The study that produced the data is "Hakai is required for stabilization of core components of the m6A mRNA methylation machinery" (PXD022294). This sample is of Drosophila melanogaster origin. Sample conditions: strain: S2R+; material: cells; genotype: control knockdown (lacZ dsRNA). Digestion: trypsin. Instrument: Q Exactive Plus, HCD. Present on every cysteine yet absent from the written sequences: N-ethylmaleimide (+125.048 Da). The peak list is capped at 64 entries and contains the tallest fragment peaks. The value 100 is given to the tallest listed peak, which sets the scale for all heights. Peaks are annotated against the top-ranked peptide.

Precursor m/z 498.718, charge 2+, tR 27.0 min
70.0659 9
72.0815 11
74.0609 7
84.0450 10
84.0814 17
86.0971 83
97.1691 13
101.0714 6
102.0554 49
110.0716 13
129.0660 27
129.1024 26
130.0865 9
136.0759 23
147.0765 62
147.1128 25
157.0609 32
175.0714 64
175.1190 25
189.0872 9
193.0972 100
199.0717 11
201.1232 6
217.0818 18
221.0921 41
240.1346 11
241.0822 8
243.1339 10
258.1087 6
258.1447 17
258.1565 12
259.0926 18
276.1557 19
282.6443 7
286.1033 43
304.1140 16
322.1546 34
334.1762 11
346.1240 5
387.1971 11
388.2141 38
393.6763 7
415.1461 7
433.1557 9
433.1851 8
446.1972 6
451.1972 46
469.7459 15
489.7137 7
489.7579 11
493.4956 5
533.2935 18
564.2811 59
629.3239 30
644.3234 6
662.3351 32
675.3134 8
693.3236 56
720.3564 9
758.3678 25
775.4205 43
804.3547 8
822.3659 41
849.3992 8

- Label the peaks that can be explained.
  y1 175.1190
y2 322.1546
y3 451.1972
y4 564.2811
y4 2+ 282.6443
y5 693.3236
y6 822.3659
b2 175.0714
b3 304.1140
b4 433.1557
y2-CH4SO 258.1565
y3-CH4SO 387.1971
y3-H2O 433.1851
y5-CH4SO 629.3239
y5-H2O 675.3134
y6-CH4SO 758.3678
y6-H2O 804.3547
y7-H2O 2+ 446.1972
b2-H2O 157.0609
b3-H2O 286.1033
b4-H2O 415.1461
a2 147.0765
precursor-H2O 2+ 489.7137
internal SE-CO 189.0872
internal SE-H2O 199.0717
internal SE 217.0818
internal EE-H2O 241.0822
internal EL 243.1339
internal EE 259.0926
internal SEE 346.1240
Imm-E-H2O 84.0450
Imm-L/I 86.0971
Imm-E 102.0554

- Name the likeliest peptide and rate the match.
  SSEELEM[Oxidation]R
Certainty: 99%
Likely interfering peptide: GYLEKEEK, charge 2, m/z 498.25; its peaks: y1 147.1128, b2 221.0921, y2 276.1557, b3 334.1762, y4 533.2935, y5 662.3351, b6 720.3564, y6 775.4205, b7 849.3992